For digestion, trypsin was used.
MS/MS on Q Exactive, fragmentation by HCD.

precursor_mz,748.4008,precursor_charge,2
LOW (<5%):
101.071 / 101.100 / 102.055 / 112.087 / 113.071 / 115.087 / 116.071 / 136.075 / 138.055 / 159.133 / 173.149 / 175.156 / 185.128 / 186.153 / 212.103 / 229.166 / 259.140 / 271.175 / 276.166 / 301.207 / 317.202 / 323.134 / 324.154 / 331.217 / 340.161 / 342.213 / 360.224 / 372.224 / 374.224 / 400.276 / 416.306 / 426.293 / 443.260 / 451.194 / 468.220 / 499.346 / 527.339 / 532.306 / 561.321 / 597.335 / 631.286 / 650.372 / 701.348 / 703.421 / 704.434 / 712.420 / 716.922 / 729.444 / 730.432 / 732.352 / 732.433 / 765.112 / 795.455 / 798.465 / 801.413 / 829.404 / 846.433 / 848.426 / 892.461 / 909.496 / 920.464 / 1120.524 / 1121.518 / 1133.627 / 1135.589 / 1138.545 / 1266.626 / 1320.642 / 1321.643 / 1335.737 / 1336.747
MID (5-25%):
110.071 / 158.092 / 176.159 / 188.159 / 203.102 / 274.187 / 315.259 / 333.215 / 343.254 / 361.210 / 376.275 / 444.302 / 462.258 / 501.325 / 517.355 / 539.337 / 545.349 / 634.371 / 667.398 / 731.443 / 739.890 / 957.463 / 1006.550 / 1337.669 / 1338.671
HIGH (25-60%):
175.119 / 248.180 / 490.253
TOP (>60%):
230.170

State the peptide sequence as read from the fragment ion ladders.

The precursor ion (m/z 748.4008, charge 2+) has a neutral mass of 1494.787 Da.

From a start of water plus a proton (19.018), the y ions read from the C-terminal end:
y1 376.275: +357.257 = K(+229.16)
y2 539.337: +163.062 = Y
y3 667.398: +128.061 = Q
y4 795.455: +128.057 = Q
y5 909.496: +114.041 = N
y6 1006.550: +97.054 = P
y7 1135.589: +129.039 = E
The gap from the last y ion to the whole peptide (MH+) is 360.21, which corresponds to M with the terminal +229.16

With a proton (1.007) as the starting point, the b ladder from the N-terminus reads:
b1 361.210: +360.203 = M with the terminal +229.16
b2 490.253: +129.043 = E
b4 701.348: +211.095 = a gap, perhaps N + P
b5 829.404: +128.056 = Q
b6 957.463: +128.059 = Q
b7 1120.524: +163.061 = Y
What remains between the final b ion and the whole peptide (MH+, less water)? 357.26 = K(+229.16)

Result: [TMT6plex]-MEPNQQYK[TMT6plex], 1494.791 Da (calculated).

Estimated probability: 99%
Fragment assignments: 230.170 (cleaved tag); 490.253 (b(2)); 376.275 (y(1)); 1006.550 (y(6)); 361.210 (b(1)); 462.258 (a(2)); 333.215 (a(1)); 539.337 (y(2)); 667.398 (y(3)); 739.890 (precursor-NH3²⁺); 957.463 (b(6)); 340.161 (internal-PNQ); 701.348 (b(4)); 829.404 (b(5)); 1135.589 (y(7)); 795.455 (y(4)); 909.496 (y(5)); 101.071 (imm. Q); 801.413 (a(5)); 136.075 (imm. Y); 650.372 (y(3)-NH3); 1121.518 (b(7) iso1); 468.220 (internal-PNQQ); 631.286 (internal-PNQQY); 102.055 (imm. E); 1120.524 (b(7))